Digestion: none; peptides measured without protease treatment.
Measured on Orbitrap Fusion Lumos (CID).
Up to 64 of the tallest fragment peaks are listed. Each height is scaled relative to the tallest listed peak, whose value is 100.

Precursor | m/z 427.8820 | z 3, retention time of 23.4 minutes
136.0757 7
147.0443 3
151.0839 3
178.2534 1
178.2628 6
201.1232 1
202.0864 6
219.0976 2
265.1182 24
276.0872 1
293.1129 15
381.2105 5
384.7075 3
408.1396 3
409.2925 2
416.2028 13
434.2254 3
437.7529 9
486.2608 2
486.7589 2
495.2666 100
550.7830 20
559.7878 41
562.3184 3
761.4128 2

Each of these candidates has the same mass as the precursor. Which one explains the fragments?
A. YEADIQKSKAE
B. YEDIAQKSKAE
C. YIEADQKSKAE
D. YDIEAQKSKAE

Which one? B, YEDIAQKSKAE. The matched b and y ions number 6 for A, 10 for B, 4 for C and 6 for D.

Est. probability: 99%
Identified fragments: 136.0757 = imm Y, 219.0976 = y2, 265.1182 = a2, 293.1129 = b2, 381.2105 = y7++, 408.1396 = b3, 434.2254 = y4, 437.7529 = y8++, 486.2608 = y9-H2O++, 486.7589 = y9-H2O++ 13C, 495.2666 = y9++, 550.7830 = y10-H2O++, 559.7878 = y10++, 562.3184 = y5, 761.4128 = y7